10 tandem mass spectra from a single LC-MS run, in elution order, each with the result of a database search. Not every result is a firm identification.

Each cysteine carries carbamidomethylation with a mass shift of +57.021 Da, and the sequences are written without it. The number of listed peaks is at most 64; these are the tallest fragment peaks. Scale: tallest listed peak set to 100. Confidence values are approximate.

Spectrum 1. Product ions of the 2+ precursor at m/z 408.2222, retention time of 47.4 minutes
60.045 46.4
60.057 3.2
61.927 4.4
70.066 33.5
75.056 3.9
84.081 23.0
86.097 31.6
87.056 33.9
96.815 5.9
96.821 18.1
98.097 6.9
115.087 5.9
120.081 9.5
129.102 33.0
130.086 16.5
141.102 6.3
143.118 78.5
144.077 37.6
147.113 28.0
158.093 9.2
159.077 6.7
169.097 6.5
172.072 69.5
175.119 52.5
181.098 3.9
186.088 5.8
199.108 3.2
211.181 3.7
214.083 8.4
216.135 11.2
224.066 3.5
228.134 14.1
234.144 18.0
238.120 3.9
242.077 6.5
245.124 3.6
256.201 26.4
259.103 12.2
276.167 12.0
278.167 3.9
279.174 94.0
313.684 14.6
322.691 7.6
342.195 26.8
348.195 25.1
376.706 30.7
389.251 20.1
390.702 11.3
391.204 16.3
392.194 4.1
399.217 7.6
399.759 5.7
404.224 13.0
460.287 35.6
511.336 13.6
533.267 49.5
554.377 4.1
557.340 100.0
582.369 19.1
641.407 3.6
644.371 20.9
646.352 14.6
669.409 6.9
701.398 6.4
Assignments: nothing assigned
Matches: unknown

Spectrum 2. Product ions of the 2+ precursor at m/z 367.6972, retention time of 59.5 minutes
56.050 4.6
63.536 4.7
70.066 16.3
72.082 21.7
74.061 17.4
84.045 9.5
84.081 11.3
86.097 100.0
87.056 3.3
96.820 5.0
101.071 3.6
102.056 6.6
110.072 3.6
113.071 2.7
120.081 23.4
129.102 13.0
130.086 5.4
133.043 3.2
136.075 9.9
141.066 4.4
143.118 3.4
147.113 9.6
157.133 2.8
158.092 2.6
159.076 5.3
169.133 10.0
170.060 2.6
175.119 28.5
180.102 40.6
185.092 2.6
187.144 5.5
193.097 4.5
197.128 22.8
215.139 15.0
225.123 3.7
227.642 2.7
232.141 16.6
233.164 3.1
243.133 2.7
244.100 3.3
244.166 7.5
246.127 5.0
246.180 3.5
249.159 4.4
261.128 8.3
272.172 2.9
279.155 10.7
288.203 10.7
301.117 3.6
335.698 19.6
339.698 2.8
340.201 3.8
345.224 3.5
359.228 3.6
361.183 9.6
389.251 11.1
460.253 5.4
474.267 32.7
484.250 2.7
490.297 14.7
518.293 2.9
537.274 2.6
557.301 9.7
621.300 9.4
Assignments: nothing assigned
Matches: none found

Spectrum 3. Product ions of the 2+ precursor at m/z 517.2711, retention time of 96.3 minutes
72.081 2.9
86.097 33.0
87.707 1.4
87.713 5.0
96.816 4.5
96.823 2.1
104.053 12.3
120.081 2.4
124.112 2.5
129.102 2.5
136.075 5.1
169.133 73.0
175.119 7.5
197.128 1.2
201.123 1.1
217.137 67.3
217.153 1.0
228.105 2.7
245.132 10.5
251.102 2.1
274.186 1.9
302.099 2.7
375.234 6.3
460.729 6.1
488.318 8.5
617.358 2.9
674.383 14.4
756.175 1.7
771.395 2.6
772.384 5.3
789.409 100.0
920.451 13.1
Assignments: nothing assigned
Matches: no confident match

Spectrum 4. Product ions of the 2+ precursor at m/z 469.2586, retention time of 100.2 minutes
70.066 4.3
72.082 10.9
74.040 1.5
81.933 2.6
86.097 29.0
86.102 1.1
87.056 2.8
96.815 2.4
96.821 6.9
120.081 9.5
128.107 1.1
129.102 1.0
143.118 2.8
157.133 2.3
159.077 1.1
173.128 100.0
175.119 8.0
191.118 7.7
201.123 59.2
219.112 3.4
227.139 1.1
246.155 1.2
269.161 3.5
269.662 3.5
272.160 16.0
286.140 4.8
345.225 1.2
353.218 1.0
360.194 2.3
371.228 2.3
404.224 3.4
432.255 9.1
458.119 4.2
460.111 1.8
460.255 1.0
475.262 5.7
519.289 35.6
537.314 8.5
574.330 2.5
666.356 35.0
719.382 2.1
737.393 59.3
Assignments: nothing assigned
Matches: no peptide assigned

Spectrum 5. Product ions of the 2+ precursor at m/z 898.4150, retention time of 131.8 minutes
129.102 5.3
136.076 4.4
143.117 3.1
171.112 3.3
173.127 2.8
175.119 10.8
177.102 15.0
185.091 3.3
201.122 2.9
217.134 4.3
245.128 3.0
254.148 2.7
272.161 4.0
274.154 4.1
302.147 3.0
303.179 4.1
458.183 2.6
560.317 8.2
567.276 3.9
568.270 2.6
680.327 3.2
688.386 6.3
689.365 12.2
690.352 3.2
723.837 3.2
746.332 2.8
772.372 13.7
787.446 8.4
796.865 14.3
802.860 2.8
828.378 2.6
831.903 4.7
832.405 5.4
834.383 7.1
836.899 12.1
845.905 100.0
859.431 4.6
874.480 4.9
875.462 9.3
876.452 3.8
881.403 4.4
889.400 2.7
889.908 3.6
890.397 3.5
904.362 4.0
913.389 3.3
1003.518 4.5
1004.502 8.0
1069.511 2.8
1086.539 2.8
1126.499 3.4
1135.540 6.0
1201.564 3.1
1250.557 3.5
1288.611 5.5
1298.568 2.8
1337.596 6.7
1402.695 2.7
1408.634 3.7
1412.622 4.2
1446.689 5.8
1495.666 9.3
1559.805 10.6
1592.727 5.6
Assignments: nothing assigned
Matches: unknown

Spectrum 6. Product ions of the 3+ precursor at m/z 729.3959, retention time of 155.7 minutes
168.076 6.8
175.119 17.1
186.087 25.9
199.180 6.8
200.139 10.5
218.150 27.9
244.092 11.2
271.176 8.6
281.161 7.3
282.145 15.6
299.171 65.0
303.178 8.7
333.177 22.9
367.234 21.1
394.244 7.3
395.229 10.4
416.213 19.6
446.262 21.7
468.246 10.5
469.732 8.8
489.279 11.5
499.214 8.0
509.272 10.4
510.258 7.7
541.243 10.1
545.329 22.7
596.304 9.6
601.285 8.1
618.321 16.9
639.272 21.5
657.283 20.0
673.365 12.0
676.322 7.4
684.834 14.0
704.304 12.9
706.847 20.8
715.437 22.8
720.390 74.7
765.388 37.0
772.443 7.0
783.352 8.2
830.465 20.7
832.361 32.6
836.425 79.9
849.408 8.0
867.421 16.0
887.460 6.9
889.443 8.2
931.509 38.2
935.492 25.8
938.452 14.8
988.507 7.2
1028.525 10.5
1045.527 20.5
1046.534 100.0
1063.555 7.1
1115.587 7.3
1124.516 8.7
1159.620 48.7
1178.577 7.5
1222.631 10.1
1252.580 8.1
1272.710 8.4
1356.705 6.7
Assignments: nothing assigned
Matches: none found
Part of the spectrum fits: QGLIDTDGIVIDAK, charge 2, m/z 729.39; its peaks: b2 186.087 | y2 218.150 | b3 299.171 | y3 333.177 | y4 446.262 | y5 545.329 | y7 715.437 | y8 830.465 | y9 931.509 | y10 1046.534 | y11 1159.620 | y12 1272.710

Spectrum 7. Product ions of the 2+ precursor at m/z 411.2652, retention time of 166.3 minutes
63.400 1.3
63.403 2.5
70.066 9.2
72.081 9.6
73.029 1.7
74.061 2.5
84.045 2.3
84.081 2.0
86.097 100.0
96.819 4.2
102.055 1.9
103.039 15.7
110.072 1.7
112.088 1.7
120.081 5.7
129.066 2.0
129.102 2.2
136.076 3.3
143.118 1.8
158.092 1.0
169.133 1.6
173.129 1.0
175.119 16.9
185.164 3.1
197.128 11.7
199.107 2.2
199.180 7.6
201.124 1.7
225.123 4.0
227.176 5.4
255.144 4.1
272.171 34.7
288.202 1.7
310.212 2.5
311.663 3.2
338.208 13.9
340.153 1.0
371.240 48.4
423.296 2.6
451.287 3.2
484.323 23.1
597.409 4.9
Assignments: imm(P) 70.066 | imm(V) 72.081 | a1 84.045 | imm(L/I) 86.097 | imm(R-17) 112.088 | y1-17 158.092 | y1 175.119 | a2 197.128 | int. IL-28 199.180 | b2 225.123 | int. IL 227.176 | y2-17 255.144 | y2 272.171 | a3 310.212 | b3 338.208 | y3 371.240 | a4 423.296 | b4 451.287 | y4 484.323 | y5 597.409
Matches: {"(-17.03)-QILLVPR": "85%"}
Monoisotopic mass: 820.5171 Da

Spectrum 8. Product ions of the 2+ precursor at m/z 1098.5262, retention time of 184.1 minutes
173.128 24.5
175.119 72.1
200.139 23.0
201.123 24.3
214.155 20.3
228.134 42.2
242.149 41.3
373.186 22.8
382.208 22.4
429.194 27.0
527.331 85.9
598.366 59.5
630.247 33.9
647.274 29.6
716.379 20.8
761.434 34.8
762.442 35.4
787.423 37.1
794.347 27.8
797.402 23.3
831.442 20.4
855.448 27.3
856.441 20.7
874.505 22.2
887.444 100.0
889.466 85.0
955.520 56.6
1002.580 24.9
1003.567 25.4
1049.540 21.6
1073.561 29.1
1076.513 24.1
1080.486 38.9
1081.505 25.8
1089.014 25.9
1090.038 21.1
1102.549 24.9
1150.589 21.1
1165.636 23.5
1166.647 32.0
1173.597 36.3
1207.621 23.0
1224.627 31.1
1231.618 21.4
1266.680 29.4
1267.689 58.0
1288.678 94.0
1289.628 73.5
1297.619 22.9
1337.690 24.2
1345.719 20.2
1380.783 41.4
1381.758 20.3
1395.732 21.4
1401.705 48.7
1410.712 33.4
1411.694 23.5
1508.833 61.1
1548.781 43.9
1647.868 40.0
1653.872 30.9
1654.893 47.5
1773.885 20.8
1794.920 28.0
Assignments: nothing assigned
Matches: unknown

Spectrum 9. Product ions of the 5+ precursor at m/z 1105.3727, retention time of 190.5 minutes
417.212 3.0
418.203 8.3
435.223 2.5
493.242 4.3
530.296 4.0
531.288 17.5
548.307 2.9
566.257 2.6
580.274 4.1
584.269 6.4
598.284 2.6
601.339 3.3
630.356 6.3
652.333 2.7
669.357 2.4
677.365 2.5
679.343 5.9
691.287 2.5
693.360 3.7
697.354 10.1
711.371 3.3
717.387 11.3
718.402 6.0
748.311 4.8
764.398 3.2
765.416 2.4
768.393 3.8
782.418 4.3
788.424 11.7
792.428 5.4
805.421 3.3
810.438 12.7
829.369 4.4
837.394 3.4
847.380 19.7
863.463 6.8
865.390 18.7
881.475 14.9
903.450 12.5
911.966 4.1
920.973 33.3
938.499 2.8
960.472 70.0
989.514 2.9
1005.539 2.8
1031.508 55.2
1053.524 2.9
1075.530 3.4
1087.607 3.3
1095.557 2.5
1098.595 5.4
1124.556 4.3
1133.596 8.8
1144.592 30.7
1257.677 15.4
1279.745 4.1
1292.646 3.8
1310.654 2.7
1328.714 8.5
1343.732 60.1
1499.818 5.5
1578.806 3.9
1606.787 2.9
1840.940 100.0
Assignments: nothing assigned
Matches: no peptide assigned

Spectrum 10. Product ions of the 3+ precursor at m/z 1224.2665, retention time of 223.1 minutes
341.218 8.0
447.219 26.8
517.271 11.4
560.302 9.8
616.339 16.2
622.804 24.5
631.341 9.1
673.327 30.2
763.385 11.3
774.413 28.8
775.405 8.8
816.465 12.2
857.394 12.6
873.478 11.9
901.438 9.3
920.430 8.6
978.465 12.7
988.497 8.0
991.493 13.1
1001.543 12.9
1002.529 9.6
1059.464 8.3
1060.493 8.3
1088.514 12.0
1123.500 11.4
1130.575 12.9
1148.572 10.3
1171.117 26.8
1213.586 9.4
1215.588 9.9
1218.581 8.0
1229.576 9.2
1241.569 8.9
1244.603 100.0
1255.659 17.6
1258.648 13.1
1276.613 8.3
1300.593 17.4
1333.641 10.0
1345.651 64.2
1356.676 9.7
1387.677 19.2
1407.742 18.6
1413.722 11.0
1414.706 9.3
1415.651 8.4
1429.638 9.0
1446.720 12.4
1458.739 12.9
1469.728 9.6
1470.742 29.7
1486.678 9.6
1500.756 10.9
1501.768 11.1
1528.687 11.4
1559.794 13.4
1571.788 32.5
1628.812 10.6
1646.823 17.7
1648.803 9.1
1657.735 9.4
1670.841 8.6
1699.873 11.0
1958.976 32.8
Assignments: nothing assigned
Matches: none found

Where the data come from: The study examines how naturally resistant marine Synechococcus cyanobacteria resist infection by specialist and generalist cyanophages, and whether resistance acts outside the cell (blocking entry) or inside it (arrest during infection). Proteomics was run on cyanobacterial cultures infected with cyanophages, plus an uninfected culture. Experimental condition: organism: Synechococcus; treatment: uninfected. The enzyme used for digestion was trypsin. How were the spectra acquired? On Q Exactive, using HCD.